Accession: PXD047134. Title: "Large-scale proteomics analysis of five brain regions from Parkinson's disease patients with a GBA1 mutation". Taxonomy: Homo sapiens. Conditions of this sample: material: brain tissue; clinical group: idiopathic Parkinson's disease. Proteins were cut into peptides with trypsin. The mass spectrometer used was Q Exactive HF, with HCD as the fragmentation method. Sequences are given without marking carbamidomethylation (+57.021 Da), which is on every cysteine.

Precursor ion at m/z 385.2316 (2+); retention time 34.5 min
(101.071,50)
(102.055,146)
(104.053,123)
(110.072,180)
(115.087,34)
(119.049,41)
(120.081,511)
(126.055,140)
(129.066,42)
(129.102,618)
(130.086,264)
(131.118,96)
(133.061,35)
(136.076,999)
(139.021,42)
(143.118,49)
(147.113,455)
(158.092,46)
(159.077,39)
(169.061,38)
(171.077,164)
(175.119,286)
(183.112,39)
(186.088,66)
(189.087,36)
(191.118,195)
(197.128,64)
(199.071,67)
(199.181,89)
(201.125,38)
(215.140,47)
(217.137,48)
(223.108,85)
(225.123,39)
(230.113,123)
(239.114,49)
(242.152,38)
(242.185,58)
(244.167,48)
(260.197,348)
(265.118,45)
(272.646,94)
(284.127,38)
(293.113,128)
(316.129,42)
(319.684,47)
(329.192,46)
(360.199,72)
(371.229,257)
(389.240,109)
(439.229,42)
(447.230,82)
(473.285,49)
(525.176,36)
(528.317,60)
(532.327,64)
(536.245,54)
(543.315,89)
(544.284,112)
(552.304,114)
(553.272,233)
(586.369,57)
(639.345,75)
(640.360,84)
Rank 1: TIHTGIK
Confidence in the match: very weak, 35%
Alternatives: TLHSLAK [very weak, 25%]
The fragments do not clearly separate these candidates.
Neutral mass: 768.449 Da
Matched peaks, taking the likeliest candidate: 110.072: immonium H, 129.102: y1-H2O, 130.086: y1-NH3, 147.113: y1, 197.128: b2-H2O, 201.125: y4-NH3++, 215.140: b2, 242.185: y2-H2O, 260.197: y2